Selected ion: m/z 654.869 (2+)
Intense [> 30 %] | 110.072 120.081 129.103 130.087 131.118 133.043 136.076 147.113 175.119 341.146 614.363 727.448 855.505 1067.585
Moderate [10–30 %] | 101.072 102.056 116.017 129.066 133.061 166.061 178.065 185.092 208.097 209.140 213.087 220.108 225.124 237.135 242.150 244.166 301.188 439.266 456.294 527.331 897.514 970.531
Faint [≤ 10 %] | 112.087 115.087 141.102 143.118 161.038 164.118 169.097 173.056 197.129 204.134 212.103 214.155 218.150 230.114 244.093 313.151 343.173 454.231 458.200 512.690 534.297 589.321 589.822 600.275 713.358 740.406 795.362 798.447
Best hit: LQPDQLSAPALR [0.99]
Backbone bonds with an ion: 8 of 11 | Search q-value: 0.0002 | Measured neutral mass: 1307.723 Da
Ions assigned: 1067.59 (y10) | 614.36 (y6) | 341.15 (int QPD) | 855.51 (y8) | 175.12 (y1) | 727.45 (y7) | 242.15 (b2) | 101.07 (immonium Q) | 456.29 (y4) | 970.53 (y9) | 225.12 (b2-NH3) | 527.33 (y5) | 439.27 (y4-NH3) | 214.16 (a2) | 454.23 (b4) | 534.30 (y10^2+) | 589.82 (y11-H2O^2+ isotope) | 589.32 (y11-H2O^2+) | 112.09 (immonium R-NH3)

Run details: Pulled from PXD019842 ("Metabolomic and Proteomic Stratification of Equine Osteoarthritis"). This sample is of Equus caballus origin. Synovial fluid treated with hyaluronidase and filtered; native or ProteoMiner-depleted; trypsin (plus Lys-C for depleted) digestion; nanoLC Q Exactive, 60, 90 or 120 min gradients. Sample conditions: material: synovial fluid; extract: native (no depletion). enzyme=trypsin. Acquired on Q Exactive.